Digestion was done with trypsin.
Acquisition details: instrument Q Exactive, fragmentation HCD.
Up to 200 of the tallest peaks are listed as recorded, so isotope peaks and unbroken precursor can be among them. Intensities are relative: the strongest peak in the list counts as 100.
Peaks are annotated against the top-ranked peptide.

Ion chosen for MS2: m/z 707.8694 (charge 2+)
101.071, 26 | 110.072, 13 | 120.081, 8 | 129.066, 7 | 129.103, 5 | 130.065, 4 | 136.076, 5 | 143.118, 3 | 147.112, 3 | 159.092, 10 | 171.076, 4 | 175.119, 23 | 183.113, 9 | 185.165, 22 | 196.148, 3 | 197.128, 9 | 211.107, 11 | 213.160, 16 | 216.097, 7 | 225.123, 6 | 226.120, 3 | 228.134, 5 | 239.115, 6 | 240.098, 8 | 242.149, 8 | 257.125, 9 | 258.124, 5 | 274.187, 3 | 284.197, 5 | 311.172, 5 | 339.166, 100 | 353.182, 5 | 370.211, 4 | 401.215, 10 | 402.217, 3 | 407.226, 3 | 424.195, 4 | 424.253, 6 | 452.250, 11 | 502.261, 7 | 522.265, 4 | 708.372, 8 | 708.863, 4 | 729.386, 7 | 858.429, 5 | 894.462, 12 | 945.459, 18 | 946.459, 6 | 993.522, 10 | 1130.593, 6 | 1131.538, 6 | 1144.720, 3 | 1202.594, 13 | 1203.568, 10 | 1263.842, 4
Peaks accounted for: 175.12 y1 +R; 401.22 y3 +PE; 502.26 y4 +T; 729.39 y6 +NL; 858.43 y7 +E; 945.46 y8 +S; 1131.54 y9 +W; 1202.59 y10 +A; 213.16 b2 +VI; 284.20 b3 +A; 185.17 a2; 159.09 immonium W; 402.22 y3+i; 946.46 y8+i
Possible identities: {"VIAWSENLTPER": "99%"}
Precursor error: -0.7 ppm
Explained intensity: 29%
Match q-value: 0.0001
Observed mass: 1413.724 Da
Order not shown by the fragments: V1-I2, N7-L8, P10-E11